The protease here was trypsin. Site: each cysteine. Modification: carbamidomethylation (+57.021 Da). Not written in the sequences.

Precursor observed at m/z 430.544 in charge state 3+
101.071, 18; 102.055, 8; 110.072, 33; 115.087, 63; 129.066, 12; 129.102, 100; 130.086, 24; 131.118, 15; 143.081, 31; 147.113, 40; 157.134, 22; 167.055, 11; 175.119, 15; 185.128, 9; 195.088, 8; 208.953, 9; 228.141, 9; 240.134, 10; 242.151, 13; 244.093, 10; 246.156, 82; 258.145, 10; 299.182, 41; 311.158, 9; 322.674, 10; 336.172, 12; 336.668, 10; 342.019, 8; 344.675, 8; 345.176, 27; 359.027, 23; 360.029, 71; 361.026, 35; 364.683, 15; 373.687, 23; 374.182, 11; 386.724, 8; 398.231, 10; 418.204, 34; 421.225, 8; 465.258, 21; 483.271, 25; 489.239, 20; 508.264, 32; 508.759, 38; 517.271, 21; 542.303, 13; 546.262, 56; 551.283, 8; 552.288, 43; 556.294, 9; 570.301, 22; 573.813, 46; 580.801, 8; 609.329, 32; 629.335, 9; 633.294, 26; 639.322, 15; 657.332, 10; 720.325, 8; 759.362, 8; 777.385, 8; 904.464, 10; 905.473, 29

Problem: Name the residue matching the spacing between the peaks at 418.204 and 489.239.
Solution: The match is alanine (A): gap 71.035, residue mass 71.037.

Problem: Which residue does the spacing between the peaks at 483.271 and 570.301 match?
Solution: They sit 87.030 apart, and that matches serine (S) (residue mass 87.032).

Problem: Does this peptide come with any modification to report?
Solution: No, nothing to report.

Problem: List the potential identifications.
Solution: RAAPSSSSGAGDAR, almost certain

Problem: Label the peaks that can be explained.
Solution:
175.12,y1
246.16,y2
418.20,y4
489.24,y5
546.26,y6
633.29,y7
720.33,y8
299.18,b3
483.27,b5
570.30,b6
657.33,b7
465.26,b5-H2O
552.29,b6-H2O
639.32,b7-H2O
542.30,a6
629.34,a7
240.13,int(AAP)
244.09,int(AGD)

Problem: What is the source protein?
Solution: Lysophosphatidylcholine acyltransferase 1 (Lpcat1, Q3TFD2), residues 9 to 22.

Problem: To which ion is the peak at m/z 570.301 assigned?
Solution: The peak at m/z 570.301 belongs to b6, i.e. the first 6 residues (RAAPSS), charge 1+.